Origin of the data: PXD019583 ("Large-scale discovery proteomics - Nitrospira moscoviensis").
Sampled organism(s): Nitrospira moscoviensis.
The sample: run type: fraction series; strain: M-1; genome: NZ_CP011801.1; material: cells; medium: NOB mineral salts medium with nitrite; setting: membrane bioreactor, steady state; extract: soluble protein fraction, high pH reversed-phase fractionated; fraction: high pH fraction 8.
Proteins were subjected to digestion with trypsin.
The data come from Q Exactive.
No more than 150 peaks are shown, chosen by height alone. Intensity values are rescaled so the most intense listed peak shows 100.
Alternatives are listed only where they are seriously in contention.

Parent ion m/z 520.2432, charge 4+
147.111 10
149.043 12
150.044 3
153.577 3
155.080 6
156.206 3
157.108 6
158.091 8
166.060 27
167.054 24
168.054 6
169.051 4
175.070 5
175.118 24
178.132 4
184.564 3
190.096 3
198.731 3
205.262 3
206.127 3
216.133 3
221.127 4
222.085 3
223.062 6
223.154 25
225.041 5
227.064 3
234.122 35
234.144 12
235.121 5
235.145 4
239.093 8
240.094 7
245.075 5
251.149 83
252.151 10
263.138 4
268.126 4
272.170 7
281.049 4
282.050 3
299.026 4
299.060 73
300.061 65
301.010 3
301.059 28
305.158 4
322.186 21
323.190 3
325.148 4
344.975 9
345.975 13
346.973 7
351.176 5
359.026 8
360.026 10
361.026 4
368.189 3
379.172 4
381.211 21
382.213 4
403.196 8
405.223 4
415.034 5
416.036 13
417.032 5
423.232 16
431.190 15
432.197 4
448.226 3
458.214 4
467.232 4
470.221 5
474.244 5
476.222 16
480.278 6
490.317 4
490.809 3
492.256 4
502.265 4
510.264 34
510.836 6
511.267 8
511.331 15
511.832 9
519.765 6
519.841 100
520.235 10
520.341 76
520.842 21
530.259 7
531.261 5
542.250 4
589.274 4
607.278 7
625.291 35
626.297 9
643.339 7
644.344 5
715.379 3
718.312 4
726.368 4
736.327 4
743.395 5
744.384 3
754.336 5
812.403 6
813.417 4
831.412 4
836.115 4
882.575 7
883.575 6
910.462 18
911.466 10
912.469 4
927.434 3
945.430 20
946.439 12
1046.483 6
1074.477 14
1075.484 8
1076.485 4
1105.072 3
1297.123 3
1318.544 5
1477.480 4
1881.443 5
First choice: LHPSGPHPGLSDEEDSTFR
Assignment confidence: almost certain
Formula: C89H132N26O32 | Calculated monoisotopic mass: 2076.9501 Da | Backbone bonds with an ion: 9 of 18 | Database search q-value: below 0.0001 | From protein: Uncharacterized protein (NITMOv2_3097, A0A0K2GEW9) | Position in protein: 222-240 | Taxon: Nitrospira moscoviensis | Neutral mass: 2076.944 Da | Residues whose order the peaks leave open: L1-H2, P3-G5, P6-H7, P8-E13
What each peak is: 175.118 -> y1, 322.186 -> y2, 423.232 -> y3, 510.264 -> y4, 625.291 -> y5, 754.336 -> y6, 251.149 -> b2, 492.256 -> b5, 726.368 -> b7, 157.108 -> y1-18, 158.091 -> y1-17, 305.158 -> y2-17, 405.223 -> y3-18, 607.278 -> y5-18, 736.327 -> y6-18, 474.244 -> b5-18, 223.154 -> a2, 379.172 -> internal HPSG, 470.221 -> internal PGLSD, 476.222 -> internal PSGPH, 252.151 -> b2 M+1, 323.190 -> y2 M+1, 511.267 -> y4 M+1, 626.297 -> y5 M+1